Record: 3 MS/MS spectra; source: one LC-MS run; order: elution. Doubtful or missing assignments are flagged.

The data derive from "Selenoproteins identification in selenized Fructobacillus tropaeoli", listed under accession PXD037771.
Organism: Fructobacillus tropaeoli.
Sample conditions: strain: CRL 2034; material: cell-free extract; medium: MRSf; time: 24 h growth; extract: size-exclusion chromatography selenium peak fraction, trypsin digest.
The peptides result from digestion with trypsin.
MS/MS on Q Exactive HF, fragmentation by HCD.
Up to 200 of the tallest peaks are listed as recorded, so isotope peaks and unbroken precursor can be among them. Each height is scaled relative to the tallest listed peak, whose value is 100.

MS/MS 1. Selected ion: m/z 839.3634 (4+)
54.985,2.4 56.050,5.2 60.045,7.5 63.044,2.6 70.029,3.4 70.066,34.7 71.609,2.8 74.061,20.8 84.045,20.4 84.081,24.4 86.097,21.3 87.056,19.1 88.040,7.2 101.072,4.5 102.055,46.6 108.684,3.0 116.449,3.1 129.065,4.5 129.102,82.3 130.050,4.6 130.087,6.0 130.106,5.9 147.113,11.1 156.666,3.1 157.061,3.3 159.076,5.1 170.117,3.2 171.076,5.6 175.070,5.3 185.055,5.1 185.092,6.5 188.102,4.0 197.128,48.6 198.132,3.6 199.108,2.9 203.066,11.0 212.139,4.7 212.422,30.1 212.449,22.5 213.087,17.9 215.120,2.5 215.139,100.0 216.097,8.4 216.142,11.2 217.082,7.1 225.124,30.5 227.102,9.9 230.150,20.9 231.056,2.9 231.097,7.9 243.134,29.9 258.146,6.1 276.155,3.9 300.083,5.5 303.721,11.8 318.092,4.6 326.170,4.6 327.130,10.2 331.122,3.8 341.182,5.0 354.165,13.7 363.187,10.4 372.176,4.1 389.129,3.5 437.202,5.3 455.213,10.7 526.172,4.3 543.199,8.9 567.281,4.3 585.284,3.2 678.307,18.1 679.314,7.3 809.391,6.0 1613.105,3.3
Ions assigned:
147.113  y1
74.061  y1²⁺
276.155  y2
363.187  y3
678.307  y6
243.134  b2
372.176  b3
129.102  y1-H2O
130.087  y1-NH3
258.146  y2-H2O
225.124  b2-H2O
354.165  b3-H2O
455.213  b4-H2O
102.055  a1
215.139  a2
159.076  int(GT)
175.070  int(DS-CO)
185.055  int(DS-H2O)
185.092  int(PS)
188.102  int(NT-CO)
199.108  int(PE-CO)
203.066  int(DS)
212.139  int(TK-H2O)
213.087  int(PD)
216.097  int(NT)
217.082  int(TD)
227.102  int(PE)
230.150  int(TK)
231.097  int(ET)
300.083  int(DSD-H2O)
318.092  int(DSD)
327.130  int(PDN)
331.122  int(DNT)
389.129  int(SDDA)
60.045  imm S
70.066  imm P
84.045  imm E-H2O
84.081  imm K-NH3
86.097  imm L/I
87.056  imm N
88.040  imm D
101.072  imm Q
130.106  y1-H2O isotope
216.142  a2 isotope
679.314  y6 isotope
Assignment: ELETKPEPDNTDSDDADSQGTSESKPSMSEK [low]

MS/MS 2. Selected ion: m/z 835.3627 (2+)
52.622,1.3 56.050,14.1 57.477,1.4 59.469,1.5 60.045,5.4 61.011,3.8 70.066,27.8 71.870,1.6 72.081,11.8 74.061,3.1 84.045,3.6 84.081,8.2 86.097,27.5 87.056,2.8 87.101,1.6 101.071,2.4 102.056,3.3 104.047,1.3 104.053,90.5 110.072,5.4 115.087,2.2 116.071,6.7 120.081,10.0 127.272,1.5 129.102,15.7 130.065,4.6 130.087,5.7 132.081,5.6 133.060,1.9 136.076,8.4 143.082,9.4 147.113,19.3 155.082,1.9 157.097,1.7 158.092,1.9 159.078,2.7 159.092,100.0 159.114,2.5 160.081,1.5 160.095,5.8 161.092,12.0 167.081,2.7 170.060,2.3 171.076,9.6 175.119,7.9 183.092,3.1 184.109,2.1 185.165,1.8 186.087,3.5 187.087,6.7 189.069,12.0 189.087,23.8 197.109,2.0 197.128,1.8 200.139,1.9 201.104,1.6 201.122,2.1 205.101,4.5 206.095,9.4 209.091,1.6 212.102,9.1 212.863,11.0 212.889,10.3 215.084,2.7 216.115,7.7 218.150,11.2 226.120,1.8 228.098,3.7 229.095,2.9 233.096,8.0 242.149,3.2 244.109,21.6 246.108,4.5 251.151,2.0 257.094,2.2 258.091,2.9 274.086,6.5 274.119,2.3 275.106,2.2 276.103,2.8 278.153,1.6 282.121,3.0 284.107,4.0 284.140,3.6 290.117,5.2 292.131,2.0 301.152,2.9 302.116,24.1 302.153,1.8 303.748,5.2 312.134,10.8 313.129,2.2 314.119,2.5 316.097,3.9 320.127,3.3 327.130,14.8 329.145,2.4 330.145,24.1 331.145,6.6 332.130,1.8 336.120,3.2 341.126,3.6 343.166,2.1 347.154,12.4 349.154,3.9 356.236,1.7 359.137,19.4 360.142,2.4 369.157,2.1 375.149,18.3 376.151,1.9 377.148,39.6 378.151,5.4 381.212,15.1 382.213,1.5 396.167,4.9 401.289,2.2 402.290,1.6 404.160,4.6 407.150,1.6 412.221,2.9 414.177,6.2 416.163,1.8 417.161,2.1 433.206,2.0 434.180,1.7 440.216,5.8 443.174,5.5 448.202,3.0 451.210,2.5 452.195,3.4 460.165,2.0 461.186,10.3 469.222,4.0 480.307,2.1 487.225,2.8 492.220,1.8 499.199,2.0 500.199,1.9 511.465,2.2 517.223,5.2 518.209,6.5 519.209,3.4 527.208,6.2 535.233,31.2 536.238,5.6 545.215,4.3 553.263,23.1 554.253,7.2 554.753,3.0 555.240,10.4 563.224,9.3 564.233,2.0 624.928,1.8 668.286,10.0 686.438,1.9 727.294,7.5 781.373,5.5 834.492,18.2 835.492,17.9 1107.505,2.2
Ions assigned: no ion series assigned
Assignment: unassigned

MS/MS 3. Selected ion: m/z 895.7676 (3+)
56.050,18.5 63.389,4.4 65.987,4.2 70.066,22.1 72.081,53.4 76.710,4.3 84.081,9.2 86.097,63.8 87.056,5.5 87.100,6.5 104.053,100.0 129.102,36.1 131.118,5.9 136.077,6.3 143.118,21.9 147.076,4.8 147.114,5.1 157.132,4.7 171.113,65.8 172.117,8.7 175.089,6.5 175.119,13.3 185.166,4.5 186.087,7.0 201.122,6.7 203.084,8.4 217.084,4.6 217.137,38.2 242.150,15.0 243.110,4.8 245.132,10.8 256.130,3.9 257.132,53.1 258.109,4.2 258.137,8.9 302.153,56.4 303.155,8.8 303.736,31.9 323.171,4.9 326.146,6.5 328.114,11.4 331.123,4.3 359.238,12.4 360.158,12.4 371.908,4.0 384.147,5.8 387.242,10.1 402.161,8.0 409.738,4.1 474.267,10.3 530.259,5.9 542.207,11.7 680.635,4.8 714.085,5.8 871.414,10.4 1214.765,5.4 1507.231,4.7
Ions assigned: no ion series assigned
Assignment: unidentified